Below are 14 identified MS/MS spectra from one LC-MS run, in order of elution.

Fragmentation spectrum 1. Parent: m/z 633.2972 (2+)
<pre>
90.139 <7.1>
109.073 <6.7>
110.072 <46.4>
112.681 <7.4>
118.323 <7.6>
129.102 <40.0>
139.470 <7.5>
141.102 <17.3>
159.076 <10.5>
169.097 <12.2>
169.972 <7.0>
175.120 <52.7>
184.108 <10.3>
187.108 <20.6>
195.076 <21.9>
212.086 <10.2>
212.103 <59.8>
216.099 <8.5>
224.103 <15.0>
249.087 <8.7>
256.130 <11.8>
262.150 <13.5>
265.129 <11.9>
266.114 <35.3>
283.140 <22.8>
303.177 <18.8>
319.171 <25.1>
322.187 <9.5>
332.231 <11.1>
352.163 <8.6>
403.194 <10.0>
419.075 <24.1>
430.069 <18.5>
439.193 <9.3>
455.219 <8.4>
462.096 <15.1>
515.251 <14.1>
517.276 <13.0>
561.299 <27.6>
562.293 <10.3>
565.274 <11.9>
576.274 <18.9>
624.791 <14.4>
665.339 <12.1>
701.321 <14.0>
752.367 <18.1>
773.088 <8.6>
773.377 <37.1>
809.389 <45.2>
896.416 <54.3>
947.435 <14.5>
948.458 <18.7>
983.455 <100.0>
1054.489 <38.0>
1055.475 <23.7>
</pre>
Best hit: NPASSGSTQNFR
Probability: 99%
Order not fixed by the main ion series: T8-N10
Labelled peaks: y1 175.120 | y2 322.187 | y5 665.339 | y6 752.367 | y7 809.389 | y8 896.416 | y9 983.455 | y10 1054.489 | y11^2 576.274 | b2 212.103 | b3 283.140 | b2-17 195.076 | b3-18 265.129 | b3-17 266.114 | b4-18 352.163 | b5-18 439.193 | a2 184.108 | internal PA-28 141.102 | internal AS 159.076 | internal PA 169.097 | internal PAS 256.130

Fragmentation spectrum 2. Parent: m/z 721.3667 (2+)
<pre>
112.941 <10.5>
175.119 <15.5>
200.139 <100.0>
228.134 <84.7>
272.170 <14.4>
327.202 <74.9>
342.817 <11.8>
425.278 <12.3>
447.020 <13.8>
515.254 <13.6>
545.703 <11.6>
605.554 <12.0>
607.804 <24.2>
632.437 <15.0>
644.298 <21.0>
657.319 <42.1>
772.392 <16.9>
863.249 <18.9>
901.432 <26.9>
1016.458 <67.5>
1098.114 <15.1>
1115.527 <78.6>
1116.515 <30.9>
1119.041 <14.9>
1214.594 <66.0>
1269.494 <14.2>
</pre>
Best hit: NIVVDEKEENPR
Probability: 99%
Order not fixed by the main ion series: N1-I2, E9-N10
Labelled peaks: y1 175.119 | y2 272.170 | y4 515.254 | y5 644.298 | y6 772.392 | y7 901.432 | y8 1016.458 | y9 1115.527 | y10 1214.594 | y10^2 607.804 | b2 228.134 | b3 327.202 | a2 200.139

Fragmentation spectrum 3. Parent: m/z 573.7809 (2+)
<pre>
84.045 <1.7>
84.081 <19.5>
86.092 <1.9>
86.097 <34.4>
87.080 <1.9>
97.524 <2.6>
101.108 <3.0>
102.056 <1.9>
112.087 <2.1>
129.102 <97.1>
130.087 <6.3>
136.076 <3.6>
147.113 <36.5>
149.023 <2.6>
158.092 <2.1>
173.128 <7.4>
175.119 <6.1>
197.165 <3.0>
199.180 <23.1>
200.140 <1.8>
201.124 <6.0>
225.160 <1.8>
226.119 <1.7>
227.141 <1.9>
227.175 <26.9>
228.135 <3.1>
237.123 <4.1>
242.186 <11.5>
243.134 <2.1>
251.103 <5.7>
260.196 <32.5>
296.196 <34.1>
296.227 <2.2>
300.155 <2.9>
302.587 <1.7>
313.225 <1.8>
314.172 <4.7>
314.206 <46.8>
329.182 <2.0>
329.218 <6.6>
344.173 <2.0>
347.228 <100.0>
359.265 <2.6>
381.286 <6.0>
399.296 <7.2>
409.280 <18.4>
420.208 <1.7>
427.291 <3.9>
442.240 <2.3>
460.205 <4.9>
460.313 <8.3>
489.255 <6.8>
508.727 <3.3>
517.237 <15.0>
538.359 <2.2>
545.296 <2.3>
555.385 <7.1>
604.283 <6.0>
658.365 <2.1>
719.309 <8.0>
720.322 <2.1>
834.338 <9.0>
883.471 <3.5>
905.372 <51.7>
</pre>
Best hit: LKADDDQWR
Probability: 99%
Order not fixed by the main ion series: Q7-W8
Labelled peaks: y1 175.119 | y3 489.255 | y4 604.283 | y5 719.309 | y6 834.338 | y7 905.372 | y8^2 517.237 | b2 242.186 | b3 313.225 | y1-17 158.092 | y2-17 344.173 | y8-17^2 508.727 | b2-17 225.160 | b3-17 296.196 | Imm-Q-17 84.045 | Imm-K-17 84.081 | Imm-L/I 86.097 | Imm-K 101.108 | Imm-R-17 112.087

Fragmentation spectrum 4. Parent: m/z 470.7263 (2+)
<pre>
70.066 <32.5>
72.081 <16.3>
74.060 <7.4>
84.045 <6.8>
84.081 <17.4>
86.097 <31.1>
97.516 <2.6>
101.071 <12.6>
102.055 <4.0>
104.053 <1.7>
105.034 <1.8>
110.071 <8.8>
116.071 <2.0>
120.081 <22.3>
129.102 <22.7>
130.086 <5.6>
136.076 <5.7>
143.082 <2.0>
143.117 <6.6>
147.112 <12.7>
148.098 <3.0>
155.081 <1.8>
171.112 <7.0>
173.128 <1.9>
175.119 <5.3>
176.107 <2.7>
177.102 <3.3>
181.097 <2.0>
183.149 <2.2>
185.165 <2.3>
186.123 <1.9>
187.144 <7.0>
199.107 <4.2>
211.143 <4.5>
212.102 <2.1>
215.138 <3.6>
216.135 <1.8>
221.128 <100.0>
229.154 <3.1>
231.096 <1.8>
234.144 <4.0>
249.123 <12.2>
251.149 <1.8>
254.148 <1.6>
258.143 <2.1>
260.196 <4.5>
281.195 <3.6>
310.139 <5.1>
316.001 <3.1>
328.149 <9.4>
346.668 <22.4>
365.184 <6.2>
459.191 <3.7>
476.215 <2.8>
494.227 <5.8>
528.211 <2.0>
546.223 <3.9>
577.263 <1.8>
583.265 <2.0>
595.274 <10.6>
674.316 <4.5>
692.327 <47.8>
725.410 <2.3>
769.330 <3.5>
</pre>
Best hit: TFPTEMSK
Probability: 99%
Order not fixed by the main ion series: T1-F2
Labelled peaks: y1 147.112 | y2 234.144 | y3 365.184 | y4 494.227 | y5 595.274 | y6 692.327 | y6^2 346.668 | b2 249.123 | y1-18 129.102 | y1-17 130.086 | y2-18 216.135 | y4-18 476.215 | y5-18 577.263 | y6-18 674.316 | a1 74.060 | a2 221.128 | internal PT-28 171.112 | internal PT-18 181.097 | internal PT 199.107 | internal TE 231.096 | internal PTE-18 310.139 | internal PTE 328.149 | internal PTEM 459.191 | internal PTEMS 546.223 | Imm-P 70.066 | Imm-E-18 84.045 | Imm-K-17 84.081 | Imm-E 102.055 | Imm-M 104.053 | Imm-F 120.081

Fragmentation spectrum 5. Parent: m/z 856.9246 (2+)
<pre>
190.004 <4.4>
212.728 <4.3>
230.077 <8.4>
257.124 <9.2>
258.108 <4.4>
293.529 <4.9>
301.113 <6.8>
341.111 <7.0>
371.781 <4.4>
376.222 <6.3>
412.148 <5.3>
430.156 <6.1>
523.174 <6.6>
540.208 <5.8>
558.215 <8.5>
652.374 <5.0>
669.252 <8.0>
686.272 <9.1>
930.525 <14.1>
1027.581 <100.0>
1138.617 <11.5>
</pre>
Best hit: GGDAEQQPPASSLVGATK
Probability: 90%
Order not fixed by the main ion series: G1-D3, P9-V14, G15-K18
Labelled peaks: y4 376.222 | y10 930.525 | y11 1027.581 | b3 230.077 | b4 301.113 | b5 430.156 | b6 558.215 | b7 686.272 | y12-17 1138.617 | b5-18 412.148 | b6-18 540.208 | b7-17 669.252 | internal QQ 257.124 | internal EQ 258.108

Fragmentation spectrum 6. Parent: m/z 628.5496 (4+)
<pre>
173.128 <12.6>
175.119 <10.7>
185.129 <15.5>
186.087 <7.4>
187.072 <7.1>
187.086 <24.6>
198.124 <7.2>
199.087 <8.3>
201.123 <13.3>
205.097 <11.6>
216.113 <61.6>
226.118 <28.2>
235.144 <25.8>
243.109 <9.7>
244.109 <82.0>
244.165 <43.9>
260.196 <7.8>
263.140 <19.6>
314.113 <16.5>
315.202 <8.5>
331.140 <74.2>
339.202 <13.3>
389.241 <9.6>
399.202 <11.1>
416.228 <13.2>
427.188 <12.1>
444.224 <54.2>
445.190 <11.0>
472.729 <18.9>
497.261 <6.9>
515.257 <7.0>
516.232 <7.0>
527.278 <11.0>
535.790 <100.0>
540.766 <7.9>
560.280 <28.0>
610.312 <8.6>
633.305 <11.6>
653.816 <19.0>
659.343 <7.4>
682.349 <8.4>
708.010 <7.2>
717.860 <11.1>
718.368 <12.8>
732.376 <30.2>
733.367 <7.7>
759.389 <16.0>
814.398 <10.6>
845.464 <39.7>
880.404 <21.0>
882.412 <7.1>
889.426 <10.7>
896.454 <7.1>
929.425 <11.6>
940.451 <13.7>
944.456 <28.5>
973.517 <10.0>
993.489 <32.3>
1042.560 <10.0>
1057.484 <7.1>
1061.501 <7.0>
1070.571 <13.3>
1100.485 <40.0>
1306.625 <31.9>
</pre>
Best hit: GWFGGGATDEVKPESPHSVEEAPK
Probability: 90%
Order not fixed by the main ion series: G1-W2, F3-T8, D9-V11, P13-E14, S18-E21, P23-K24
Labelled peaks: y2 244.165 | y3 315.202 | y7 759.389 | y8 896.454 | y9 993.489 | y9^2 497.261 | y10^2 540.766 | y12 1306.625 | y12^2 653.816 | y13^2 717.860 | y16^2 889.426 | b2 244.109 | a2 216.113 | internal GGA 186.087 | internal GGGA 243.109 | internal TDEV 445.190 | y13^2 13C 718.368
Probably co-isolated: GVGNDDFYELK (2+, m/z 628.79): y2 260.196 | y3 389.241 | y6 814.398 | y7 929.425 | y9 1100.485

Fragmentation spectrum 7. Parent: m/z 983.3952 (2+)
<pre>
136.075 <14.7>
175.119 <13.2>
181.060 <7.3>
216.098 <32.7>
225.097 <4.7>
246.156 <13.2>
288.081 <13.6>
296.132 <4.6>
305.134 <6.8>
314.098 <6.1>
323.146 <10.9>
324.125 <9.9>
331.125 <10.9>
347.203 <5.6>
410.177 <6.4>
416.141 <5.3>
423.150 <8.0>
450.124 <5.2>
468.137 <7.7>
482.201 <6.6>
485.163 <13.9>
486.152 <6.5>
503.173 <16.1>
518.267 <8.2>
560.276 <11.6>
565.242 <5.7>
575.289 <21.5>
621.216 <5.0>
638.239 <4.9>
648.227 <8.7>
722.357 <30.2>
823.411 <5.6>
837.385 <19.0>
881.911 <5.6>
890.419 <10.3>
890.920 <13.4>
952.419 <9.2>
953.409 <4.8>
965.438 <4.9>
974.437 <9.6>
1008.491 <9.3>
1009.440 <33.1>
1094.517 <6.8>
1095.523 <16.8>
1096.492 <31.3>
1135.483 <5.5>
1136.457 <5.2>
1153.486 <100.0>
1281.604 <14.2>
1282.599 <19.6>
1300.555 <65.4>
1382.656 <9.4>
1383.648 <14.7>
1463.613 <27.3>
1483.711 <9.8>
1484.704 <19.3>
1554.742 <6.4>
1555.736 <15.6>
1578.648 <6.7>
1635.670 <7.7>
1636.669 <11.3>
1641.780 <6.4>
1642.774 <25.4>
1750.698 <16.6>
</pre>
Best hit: SQDGDYFGSGDDFGGNTAR
Probability: 99%
Order not fixed by the main ion series: S1-Q2, G8-S9, G15-N16
Labelled peaks: y1 175.119 | y2 246.156 | y3 347.203 | y5 518.267 | y6 575.289 | y7 722.357 | y8 837.385 | y9 952.419 | y10 1009.440 | y12 1153.486 | y13 1300.555 | y14 1463.613 | y15 1578.648 | y16 1635.670 | y17 1750.698 | b2 216.098 | b3 331.125 | b5 503.173 | y12-18 1135.483 | y12-17 1136.457 | b3-17 314.098 | b5-18 485.163 | b5-17 486.152 | b6-18 648.227 | internal DGD 288.081 | internal QDGD 416.141 | Imm-Y 136.075 | y16 13C 1636.669
Probably co-isolated: NAHSATTWSGQYVGGAEAR (2+, m/z 981.95): b3 323.146 | b4 410.177 | y6 560.276 | y11 1094.517

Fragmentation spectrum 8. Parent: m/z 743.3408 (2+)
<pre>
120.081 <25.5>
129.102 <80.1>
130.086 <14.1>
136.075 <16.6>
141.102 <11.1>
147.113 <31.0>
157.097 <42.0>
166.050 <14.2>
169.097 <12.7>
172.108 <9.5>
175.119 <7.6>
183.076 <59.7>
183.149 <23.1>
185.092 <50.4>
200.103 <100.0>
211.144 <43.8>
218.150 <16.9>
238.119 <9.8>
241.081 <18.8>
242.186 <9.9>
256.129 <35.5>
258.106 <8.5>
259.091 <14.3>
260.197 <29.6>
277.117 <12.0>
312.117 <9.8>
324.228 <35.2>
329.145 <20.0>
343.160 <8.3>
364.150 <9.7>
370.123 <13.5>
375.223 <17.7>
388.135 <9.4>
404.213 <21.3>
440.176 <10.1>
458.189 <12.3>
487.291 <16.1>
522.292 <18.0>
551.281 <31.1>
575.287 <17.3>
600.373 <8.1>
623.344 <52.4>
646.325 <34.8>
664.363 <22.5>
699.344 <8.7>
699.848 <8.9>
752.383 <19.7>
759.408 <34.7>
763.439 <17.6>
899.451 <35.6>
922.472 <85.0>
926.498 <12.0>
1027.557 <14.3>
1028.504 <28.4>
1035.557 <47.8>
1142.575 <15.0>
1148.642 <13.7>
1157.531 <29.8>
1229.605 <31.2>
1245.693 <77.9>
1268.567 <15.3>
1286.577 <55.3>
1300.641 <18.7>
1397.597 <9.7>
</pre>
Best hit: AQEEEFETFDLK
Probability: 99%
Order not fixed by the main ion series: A1-Q2
Labelled peaks: y1 147.113 | y2 260.197 | y3 375.223 | y4 522.292 | y5 623.344 | y6 752.383 | y7 899.451 | y9 1157.531 | y10 1286.577 | b2 200.103 | b3 329.145 | b4 458.189 | y1-18 129.102 | y1-17 130.086 | y10-18 1268.567 | y11-17 1397.597 | b2-17 183.076 | b3-17 312.117 | b4-18 440.176 | a2 172.108 | internal TFD 364.150 | internal EEE-18 370.123 | internal EEE 388.135 | Imm-F 120.081
Probably co-isolated: KLPLIYLAANSGAR (2+, m/z 743.94): y1 175.119 | b2 242.186 | y6 575.287 | y7 646.325 | y8 759.408 | y9 922.472 | y10 1035.557 | y11 1148.642 | y12 1245.693

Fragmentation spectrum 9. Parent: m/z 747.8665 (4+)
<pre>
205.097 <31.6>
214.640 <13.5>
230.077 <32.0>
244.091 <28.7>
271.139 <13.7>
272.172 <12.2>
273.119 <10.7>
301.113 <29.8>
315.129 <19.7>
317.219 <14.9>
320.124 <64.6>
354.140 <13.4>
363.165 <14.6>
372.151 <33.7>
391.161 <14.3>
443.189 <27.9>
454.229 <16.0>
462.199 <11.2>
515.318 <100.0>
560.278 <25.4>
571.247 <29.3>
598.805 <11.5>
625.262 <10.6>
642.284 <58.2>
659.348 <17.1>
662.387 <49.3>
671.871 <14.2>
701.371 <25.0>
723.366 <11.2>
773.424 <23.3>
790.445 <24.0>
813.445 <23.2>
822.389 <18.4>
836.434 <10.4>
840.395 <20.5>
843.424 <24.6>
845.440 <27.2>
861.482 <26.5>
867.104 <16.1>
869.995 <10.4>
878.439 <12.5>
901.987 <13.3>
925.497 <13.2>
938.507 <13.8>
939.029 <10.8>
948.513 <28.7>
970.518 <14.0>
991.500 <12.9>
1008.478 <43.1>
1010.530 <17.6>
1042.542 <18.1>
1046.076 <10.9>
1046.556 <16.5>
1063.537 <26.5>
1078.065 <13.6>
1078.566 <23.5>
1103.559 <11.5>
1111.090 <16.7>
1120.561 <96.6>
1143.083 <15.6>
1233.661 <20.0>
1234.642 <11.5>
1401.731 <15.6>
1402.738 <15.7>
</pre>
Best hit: FGDAANEEAGSHLTM[+15.9949]VSTEEILLERPR
Probability: 90%
Order not fixed by the main ion series: F1-G2, N6-E8, G10-S11, T14-V16, S17-E24, P26-R27
Labelled peaks: y2 272.172 | y3^2 214.640 | y11^2 671.871 | y14^2 845.440 | y15^2 901.987 | y16^2 970.518 | y18^2 1042.542 | y19^2 1078.065 | b2 205.097 | b3 320.124 | b4 391.161 | b5 462.199 | y14-64^2 813.445 | y14-18^2 836.434 | a4 363.165 | y19^2 13C 1078.566
Probably co-isolated: DGGAAAQAPTPAIGDSAQFPTLGK (3+, m/z 747.71): b3 230.077 | b4 301.113 | y3 317.219 | b5 372.151 | b6 443.189 | y5 515.318 | b7 571.247 | b8 642.284 | y6 662.387 | y7 790.445 | y8 861.482 | y9 948.513 | b12 1008.478 | y10 1063.537 | y11 1120.561 | y14 1401.731

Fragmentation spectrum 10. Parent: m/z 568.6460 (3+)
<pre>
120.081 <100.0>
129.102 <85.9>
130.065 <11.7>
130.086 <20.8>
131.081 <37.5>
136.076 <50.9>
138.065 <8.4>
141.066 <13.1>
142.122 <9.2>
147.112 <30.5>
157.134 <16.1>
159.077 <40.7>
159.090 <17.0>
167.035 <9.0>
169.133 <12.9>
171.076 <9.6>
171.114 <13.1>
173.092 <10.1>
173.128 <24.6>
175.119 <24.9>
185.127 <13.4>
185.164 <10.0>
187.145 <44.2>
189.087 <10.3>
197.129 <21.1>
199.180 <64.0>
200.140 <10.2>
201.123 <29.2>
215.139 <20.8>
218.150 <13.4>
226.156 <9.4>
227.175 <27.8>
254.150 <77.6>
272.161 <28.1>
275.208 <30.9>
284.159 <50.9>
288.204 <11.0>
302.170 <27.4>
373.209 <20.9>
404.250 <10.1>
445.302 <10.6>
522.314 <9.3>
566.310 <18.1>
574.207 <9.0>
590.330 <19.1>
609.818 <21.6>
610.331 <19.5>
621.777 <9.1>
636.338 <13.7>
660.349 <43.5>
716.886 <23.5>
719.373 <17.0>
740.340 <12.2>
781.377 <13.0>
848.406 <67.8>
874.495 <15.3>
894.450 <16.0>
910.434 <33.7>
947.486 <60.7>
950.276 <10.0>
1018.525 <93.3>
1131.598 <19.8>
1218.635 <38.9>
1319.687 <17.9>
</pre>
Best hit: GTILTSLAVEEWEKK
Probability: 99%
Order not fixed by the main ion series: G1-T2
Labelled peaks: y1 147.112 | y2 275.208 | y3 404.250 | y4 590.330 | y5 719.373 | y6 848.406 | y7 947.486 | y8 1018.525 | y9 1131.598 | y9^2 566.310 | y10 1218.635 | y10^2 609.818 | y11 1319.687 | y11^2 660.349 | y12^2 716.886 | b2 159.077 | b3 272.161 | y1-18 129.102 | y1-17 130.086 | b2-18 141.066 | b3-18 254.150 | a2 131.081 | internal LA-28 157.134 | internal TS-18 171.076 | internal AV 171.114 | internal SL-28 173.128 | internal LA 185.127 | internal TI-28 187.145 | internal TS 189.087 | internal TI-18 197.129 | internal IL-28 199.180 | internal SL 201.123 | internal TI 215.139 | internal IL 227.175 | internal LTS-18 284.159 | internal LTS 302.170 | internal TSLA 373.209 | Imm-W 159.090

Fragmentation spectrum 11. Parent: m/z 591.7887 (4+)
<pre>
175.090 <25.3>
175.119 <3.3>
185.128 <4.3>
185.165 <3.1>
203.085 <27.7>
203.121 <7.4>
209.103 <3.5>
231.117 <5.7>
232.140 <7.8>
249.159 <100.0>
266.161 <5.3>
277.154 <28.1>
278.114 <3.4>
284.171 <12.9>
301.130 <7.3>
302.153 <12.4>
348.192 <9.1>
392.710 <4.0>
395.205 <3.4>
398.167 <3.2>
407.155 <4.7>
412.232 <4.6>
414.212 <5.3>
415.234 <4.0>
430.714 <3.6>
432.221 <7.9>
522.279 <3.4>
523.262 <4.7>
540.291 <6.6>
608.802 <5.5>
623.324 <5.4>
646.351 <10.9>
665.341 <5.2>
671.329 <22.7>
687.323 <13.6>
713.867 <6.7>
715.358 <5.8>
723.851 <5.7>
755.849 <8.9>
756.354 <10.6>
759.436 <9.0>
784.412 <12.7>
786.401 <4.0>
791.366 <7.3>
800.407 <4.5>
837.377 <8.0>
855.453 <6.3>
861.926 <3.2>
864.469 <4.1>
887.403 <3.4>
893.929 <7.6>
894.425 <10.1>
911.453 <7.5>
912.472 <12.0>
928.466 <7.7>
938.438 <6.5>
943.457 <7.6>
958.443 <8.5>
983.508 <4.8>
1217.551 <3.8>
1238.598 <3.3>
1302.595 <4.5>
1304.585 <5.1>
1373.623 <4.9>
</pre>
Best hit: YLAMVLYHAGDM[+15.9949]AGAIMQQHK
Probability: 99%
Order not fixed by the main ion series: Y1-L2, G10-M12, H20-K21
Labelled peaks: y2 284.171 | y3 412.232 | y4 540.291 | y5 671.329 | y6 784.412 | y6^2 392.710 | y7 855.453 | y8 912.472 | y9 983.508 | y12 1302.595 | y13 1373.623 | y13^2 687.323 | y14^2 755.849 | y15^2 837.377 | y16^2 893.929 | y17^2 943.457 | b2 277.154 | b3 348.192 | y2-18 266.161 | y3-17 395.205 | y4-18 522.279 | y4-17 523.262 | y12-64 1238.598 | y14-64^2 723.851 | y16-64^2 861.926 | y17-64^2 911.453 | b11-18^2 608.802 | a2 249.159 | internal AM-28 175.090 | internal LA 185.128 | internal AM 203.085 | internal MV-28 203.121 | internal HA 209.103 | internal MV 231.117 | internal YH 301.130 | internal AMV 302.153 | internal LYH 414.212 | internal LAMV 415.234 | y14^2 13C 756.354 | y16^2 13C 894.425

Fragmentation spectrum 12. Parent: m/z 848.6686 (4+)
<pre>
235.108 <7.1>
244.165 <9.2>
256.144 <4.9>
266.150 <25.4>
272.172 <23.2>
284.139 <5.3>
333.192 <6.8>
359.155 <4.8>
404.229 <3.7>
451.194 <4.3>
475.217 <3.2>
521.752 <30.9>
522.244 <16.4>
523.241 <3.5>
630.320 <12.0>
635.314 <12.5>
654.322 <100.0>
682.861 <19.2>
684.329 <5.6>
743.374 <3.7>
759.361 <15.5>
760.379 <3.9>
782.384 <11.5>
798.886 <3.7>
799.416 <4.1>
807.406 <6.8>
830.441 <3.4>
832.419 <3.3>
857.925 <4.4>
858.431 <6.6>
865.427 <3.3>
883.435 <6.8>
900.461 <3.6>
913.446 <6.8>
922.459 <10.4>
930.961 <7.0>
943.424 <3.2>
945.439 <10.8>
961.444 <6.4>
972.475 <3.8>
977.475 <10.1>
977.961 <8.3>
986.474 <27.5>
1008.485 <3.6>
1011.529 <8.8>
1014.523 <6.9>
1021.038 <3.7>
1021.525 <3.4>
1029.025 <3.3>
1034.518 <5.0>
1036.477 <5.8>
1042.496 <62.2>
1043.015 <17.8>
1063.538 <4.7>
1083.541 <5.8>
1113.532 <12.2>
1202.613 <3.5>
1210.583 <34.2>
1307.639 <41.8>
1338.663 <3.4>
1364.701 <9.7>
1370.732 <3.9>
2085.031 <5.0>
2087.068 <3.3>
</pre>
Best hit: SPEHALFTKPVYDQTEQLPPAPWETQEPR
Probability: 99%
Order not fixed by the main ion series: S1-H4, A5-L6, P10-D13, E16-Q17, T25-E27, P28-R29
Labelled peaks: y2 272.172 | y5 630.320 | y6 759.361 | y7 945.439 | y8 1042.496 | y8^2 521.752 | y9 1113.532 | y10 1210.583 | y11 1307.639 | y11^2 654.322 | b4 451.194 | b6 635.314 | b7 782.384 | b8 883.435 | b9 1011.529 | b13^2 743.374 | b14^2 807.406 | b15^2 857.925 | b17^2 986.474 | b18 2085.031 | b18^2 1043.015 | b20^3 760.379 | b8-18 865.427 | b14-17^2 798.886 | b16-18^2 913.446 | b17-18^2 977.475 | b17-17^2 977.961 | internal PW-28 256.144 | internal PPA 266.150 | internal PW 284.139 | internal QTE 359.155 | internal PVYD 475.217 | b15^2 13C 858.431

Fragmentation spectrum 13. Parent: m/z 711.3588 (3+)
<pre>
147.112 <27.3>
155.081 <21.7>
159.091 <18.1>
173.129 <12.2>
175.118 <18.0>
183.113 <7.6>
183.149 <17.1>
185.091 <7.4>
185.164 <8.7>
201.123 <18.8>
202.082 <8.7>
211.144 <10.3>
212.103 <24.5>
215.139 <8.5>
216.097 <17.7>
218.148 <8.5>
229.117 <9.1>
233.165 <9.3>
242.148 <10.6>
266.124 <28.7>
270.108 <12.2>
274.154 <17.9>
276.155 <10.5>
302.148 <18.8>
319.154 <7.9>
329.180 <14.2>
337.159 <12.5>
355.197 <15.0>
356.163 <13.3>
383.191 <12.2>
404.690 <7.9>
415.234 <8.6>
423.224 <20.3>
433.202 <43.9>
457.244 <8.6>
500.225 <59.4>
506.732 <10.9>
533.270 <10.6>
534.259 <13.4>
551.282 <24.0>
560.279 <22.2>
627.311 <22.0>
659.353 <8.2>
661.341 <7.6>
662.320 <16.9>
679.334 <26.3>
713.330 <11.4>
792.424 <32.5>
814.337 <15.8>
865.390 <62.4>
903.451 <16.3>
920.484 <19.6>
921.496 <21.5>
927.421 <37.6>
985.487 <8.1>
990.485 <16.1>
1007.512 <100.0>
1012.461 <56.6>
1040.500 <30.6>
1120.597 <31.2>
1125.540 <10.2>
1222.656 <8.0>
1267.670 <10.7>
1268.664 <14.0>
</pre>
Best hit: HQAYPNPGFISQLQQFEK
Probability: 99%
From protein: Dual specificity protein phosphatase 1B (DSPTP1B, Q9M8K7) | Organism: Arabidopsis thaliana | Order not fixed by the main ion series: H1-Q2, P5-N6
Labelled peaks: y1 147.112 | y2 276.155 | y3 423.224 | y4 551.282 | y5 679.334 | y6 792.424 | y7 920.484 | y8 1007.512 | y9 1120.597 | y10 1267.670 | b2 266.124 | b3 337.159 | b4 500.225 | b6^2 356.163 | b7^2 404.690 | b8 865.390 | b8^2 433.202 | b9 1012.461 | b9^2 506.732 | b10 1125.540 | y4-18 533.270 | y4-17 534.259 | y5-17 662.320 | y7-17 903.451 | y8-17 990.485 | b3-18 319.154 | internal PG 155.081 | internal IS-28 173.129 | internal IS-18 183.113 | internal IS 201.123 | internal PN 212.103 | internal SQ 216.097 | internal QL 242.148 | internal PGF 302.148 | internal ISQ 329.180 | internal PGFI 415.234 | y10 13C 1268.664

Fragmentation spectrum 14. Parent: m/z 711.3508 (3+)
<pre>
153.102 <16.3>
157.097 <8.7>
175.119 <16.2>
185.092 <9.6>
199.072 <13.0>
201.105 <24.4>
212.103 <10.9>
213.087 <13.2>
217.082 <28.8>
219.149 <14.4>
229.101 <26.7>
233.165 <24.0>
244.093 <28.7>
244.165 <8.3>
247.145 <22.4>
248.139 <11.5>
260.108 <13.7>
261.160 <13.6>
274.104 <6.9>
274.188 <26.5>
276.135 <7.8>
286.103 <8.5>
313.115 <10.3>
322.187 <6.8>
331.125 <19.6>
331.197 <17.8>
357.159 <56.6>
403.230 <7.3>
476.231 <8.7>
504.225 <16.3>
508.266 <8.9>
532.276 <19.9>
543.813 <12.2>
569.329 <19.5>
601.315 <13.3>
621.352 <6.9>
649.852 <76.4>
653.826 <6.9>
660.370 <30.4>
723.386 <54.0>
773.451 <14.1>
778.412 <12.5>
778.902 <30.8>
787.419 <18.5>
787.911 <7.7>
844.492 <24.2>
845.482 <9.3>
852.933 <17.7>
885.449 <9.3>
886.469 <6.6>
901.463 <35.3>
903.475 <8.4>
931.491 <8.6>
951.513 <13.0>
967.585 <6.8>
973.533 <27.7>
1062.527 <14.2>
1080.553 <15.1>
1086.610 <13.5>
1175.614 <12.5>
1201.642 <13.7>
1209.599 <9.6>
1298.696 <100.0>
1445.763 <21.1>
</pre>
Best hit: GGESPMQFPDIEAIKEEVR
Probability: 99%
Order not fixed by the main ion series: G1-E3
Labelled peaks: y1 175.119 | y2 274.188 | y3 403.230 | y4 532.276 | y5 660.370 | y6 773.451 | y7 844.492 | y8 973.533 | y9 1086.610 | y9^2 543.813 | y10 1201.642 | y11 1298.696 | y11^2 649.852 | y12 1445.763 | y12^2 723.386 | y13^2 787.419 | y14^2 852.933 | y15^2 901.463 | b3 244.093 | b4 331.125 | y13-18^2 778.412 | y13-17^2 778.902 | b4-18 313.115 | internal SP-28 157.097 | internal SP 185.092 | internal ES-18 199.072 | internal PM-28 201.105 | internal PD 213.087 | internal ES 217.082 | internal PM 229.101 | internal QF-28 248.139 | internal MQ 260.108 | internal GES 274.104 | internal QF 276.135 | internal PMQ 357.159 | internal PMQF 504.225

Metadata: Organism: Arabidopsis thaliana. Conditions of this sample: material: seedlings; time: 8 days growth, 6 h biotin labelling; medium: liquid medium; extract: streptavidin-purified biotinylated proteins, on-bead trypsin digest. Protease used: trypsin. These spectra were measured on Q Exactive Plus.